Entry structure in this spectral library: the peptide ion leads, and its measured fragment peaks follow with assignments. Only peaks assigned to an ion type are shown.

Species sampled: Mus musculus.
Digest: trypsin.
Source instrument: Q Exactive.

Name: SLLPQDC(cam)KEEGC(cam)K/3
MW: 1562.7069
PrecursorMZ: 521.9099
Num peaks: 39
101.071 3 immonium Q
129.102 17 y1-H2O
130.086 7 y1-NH3
133.043 4 immonium C(cam)
147.113 10 y1
173.128 100 a2
183.149 3 int(LP-CO)
198.124 6 int(PQ-CO)
201.123 39 b2
211.144 2 int(LP)
226.118 14 int(PQ)
276.065 1 int(DC(cam))
289.133 3 y2-H2O
307.143 6 y2
314.207 1 b3
341.145 7 int(PQD)
364.164 9 y3
417.508 3 y10^3
418.177 1 int(C(cam)KE)
455.691 4 y7^2
475.197 2 y4-H2O
493.207 7 y4
501.176 1 int(PQDC(cam))
568.229 5 y9-H2O^2
568.722 9 y9-NH3^2
577.234 4 y9^2
604.239 3 y5-H2O
616.754 2 y10-H2O^2
617.254 3 y10-H2O^2 iso1
622.249 6 y5
625.760 28 y10^2
629.271 2 int(PQDC(cam)K)
682.300 4 y11^2
750.342 3 y6
910.375 5 y7
1025.401 12 y8
1135.450 2 y9-H2O
1136.432 3 y9-NH3
1153.461 3 y9
Est. probability: 0.99